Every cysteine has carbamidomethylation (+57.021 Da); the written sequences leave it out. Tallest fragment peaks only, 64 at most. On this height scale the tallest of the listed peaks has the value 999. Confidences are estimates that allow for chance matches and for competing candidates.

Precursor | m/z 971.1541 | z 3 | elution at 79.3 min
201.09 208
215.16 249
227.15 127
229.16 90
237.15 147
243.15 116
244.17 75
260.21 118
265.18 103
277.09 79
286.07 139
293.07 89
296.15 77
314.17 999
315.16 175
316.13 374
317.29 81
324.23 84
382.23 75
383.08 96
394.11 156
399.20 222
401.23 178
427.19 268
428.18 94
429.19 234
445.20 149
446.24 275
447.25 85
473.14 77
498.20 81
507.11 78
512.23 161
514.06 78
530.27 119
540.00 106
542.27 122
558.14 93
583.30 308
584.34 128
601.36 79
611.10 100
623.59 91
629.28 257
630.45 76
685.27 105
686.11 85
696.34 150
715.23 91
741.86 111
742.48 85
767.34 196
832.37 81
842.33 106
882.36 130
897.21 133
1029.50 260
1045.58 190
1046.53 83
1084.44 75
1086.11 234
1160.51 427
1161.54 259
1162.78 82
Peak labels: 260.21 -> y2, 446.24 -> y3, 583.30 -> y4, 696.34 -> y5, 767.34 -> y6, 882.36 -> y7, 1045.58 -> y8, 1160.51 -> y9, 832.37 -> y13^2, 897.21 -> y14^2, 314.17 -> b3, 427.19 -> b4, 629.28 -> b6, 742.48 -> b7, 243.15 -> y2-NH3, 429.19 -> y3-NH3, 296.15 -> b3-H2O, 286.07 -> a3, 399.20 -> a4, 601.36 -> a6, 447.25 -> y3 13C, 584.34 -> y4 13C, 630.45 -> b6 13C, 1046.53 -> y8 13C, 1161.54 -> y9 13C
Suggested sequence: LAEISDIITYEFENIDYDALHWLK
Match confidence: secure
Formula: C136H199N29O42
Calculated mass: 2910.4327 Da
Explained intensity: 51%
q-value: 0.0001
Source protein: N5-carboxyaminoimidazole ribonucleotide synthase (purK, P12045)
Protein positions: 67-90

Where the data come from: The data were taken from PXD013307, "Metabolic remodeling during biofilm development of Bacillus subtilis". Source species: Bacillus subtilis subsp. subtilis NCIB 3610 = ATCC 6051 = DSM 10. Conditions of this sample: strain: NCIB 3610; material: pellicle biofilm cells; time: 28 h. The protease used was trypsin. The peptide ions were fragmented by HCD. MS2 resolution: low (0.5 m/z tolerance).